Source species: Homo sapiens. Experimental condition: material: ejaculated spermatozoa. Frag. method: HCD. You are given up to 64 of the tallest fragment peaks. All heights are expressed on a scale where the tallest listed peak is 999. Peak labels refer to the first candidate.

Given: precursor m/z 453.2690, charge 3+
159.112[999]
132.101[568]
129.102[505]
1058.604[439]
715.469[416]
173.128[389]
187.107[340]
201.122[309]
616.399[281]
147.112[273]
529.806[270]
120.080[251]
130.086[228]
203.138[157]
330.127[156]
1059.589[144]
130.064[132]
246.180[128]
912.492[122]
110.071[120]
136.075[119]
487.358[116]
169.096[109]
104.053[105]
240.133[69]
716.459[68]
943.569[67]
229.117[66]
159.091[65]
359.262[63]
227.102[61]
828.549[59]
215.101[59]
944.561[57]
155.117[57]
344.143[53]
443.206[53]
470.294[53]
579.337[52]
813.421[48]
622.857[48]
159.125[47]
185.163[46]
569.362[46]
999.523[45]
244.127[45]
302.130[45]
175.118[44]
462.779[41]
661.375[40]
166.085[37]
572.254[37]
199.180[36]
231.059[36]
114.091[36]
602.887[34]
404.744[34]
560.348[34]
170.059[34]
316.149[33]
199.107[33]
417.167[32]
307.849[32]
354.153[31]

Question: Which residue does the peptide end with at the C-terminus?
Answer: K, lysine.

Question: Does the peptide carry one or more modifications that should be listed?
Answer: No modifications to list.

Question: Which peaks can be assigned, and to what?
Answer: [(129.102, "y1-H2O"), (130.086, "y1-NH3"), (147.112, "y1"), (173.128, "a2"), (201.122, "b2"), (246.180, "y2"), (330.127, "internal VDD"), (344.143, "internal DDL"), (359.262, "y3"), (470.294, "internal LVEK"), (487.358, "y4"), (529.806, "y9^2+"), (579.337, "y10^2+"), (616.399, "y5"), (622.857, "y11^2+"), (715.469, "y6"), (828.549, "y7"), (943.569, "y8"), (999.523, "b9"), (1058.604, "y9")]

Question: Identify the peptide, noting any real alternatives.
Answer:
1. LSVDDLVEKLVK (high, 99%)